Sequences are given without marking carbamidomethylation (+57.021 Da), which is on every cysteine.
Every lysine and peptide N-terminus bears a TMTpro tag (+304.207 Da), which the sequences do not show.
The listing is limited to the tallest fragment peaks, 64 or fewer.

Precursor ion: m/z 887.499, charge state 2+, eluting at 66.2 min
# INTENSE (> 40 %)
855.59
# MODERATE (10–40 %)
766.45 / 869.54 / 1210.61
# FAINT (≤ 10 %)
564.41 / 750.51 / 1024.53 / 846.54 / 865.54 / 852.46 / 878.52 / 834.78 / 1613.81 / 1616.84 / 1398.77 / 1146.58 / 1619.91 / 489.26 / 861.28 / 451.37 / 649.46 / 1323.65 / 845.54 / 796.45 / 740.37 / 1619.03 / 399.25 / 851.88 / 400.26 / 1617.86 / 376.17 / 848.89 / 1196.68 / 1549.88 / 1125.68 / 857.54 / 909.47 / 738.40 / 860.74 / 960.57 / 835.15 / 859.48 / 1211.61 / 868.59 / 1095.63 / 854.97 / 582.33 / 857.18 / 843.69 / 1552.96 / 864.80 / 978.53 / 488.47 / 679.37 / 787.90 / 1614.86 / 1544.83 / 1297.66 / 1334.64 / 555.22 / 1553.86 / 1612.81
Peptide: ATTAM[+15.9949]LDADLK, 0.99
Modifications: oxidation on M5; Elemental formula: C64[13C]14H134N14[15N]4O25S; Backbone bonds with an ion: 7 of 10; Measured neutral mass: 1772.983 Da; Order not fixed by the main ion series: T2-M5
Interpreted peaks:
b_1: 376.17
y_1: 451.37
y_2: 564.41
y_4: 750.51
b_5: 796.45
y_5: 865.54
p-18^2: 878.52
b_7: 1024.53
b_8: 1095.63
b_9: 1210.61
b_9 isotope: 1211.61
b_10: 1323.65
y_10: 1398.77

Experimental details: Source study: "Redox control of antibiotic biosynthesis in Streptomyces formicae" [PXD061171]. The sample analysed here came from Streptomyces formicae. Recorded for this sample: material: whole-cell biomass; medium: SFM agar; time: 5 days growth. The peptides result from digestion with trypsin. Measured on Orbitrap Eclipse (CID). Fragment tolerance: 0.5 m/z.